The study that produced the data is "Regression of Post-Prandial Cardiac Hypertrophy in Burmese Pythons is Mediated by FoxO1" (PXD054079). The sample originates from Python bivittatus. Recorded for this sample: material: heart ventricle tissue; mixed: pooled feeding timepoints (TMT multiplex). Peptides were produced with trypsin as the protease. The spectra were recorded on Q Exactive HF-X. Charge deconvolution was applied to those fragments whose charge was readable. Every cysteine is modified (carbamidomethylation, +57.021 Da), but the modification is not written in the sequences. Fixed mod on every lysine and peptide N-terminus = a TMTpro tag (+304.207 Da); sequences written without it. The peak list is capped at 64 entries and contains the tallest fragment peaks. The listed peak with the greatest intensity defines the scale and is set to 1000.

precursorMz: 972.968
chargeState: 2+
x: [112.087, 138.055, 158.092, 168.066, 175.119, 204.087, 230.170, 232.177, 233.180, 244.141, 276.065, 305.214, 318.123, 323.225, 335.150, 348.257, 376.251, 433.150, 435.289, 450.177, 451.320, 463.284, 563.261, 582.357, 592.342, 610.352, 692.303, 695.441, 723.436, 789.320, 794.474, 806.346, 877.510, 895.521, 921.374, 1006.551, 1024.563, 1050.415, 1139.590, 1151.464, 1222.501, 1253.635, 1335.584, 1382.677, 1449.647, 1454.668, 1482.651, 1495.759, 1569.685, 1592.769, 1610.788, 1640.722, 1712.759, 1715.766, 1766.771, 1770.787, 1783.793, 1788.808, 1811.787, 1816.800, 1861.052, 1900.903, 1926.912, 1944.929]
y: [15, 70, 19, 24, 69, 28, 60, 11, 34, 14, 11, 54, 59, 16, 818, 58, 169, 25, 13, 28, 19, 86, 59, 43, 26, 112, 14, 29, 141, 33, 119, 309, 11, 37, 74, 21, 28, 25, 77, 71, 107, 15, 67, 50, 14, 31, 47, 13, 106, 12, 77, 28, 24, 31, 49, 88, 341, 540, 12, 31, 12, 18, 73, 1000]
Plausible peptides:
  ASFLATEDNELDCR (prob. 99%)
Mods: only the fixed ones
Explained intensity: 73%
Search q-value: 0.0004
Order taken from the database: none
Interpreted peaks: 175.119 -> y1, 335.150 -> y2, 450.177 -> y3, 563.261 -> y4, 692.303 -> y5, 806.346 -> y6, 921.374 -> y7, 1050.415 -> y8, 1151.464 -> y9, 1222.501 -> y10, 1335.584 -> y11, 1482.651 -> y12, 1569.685 -> y13, 376.251 -> b1, 463.284 -> b2, 610.352 -> b3, 723.436 -> b4, 794.474 -> b5, 895.521 -> b6, 1024.563 -> b7, 1139.590 -> b8, 1253.635 -> b9, 1382.677 -> b10, 1495.759 -> b11, 1610.788 -> b12, 158.092 -> y1-17, 318.123 -> y2-17, 433.150 -> y3-17, 789.320 -> y6-17, 592.342 -> b3-18, 877.510 -> b6-18, 1006.551 -> b7-18, 1592.769 -> b12-18, 348.257 -> a1, 435.289 -> a2, 582.357 -> a3, 695.441 -> a4, 1944.929 -> parent, 276.065 -> internal DC, 112.087 -> immonium R-17, 305.214 -> whole tag